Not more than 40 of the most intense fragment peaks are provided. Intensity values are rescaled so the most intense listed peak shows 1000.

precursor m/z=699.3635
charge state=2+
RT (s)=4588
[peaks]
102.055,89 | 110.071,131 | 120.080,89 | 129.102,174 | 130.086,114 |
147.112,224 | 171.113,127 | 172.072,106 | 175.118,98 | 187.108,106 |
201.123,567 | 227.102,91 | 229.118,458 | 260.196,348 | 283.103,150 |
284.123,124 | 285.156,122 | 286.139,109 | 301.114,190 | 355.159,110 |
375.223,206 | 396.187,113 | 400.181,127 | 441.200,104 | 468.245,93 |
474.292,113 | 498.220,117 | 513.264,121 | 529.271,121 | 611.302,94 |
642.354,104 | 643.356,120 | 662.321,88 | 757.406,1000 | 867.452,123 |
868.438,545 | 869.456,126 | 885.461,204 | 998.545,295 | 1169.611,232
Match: VEGNLQGPEVDLK (confident)
Monoisotopic mass: 1396.7198 Da
Mass error: -5.3 ppm
Bond coverage: 9 of 12
Measured neutral mass: 1396.712 Da
Assigned peaks:
102.055	immonium E
129.102	y1-18
130.086	y1-17
147.112	y1
172.072	int GN
201.123	a2
227.102	int PE
229.118	b2
260.196	y2
283.103	int EGN-18
284.123	int GPE
285.156	int GNL
286.139	b3
301.114	int EGN
375.223	y3
400.181	b4
441.200	int PEVD
474.292	y4
513.264	b5
757.406	y7
867.452	y8-18
868.438	y8-17
885.461	y8
998.545	y9
1169.611	y11

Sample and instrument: The sample was taken from Sus scrofa domesticus. Protease used: trypsin. Instrument: Q Exactive HF (fragmentation by HCD).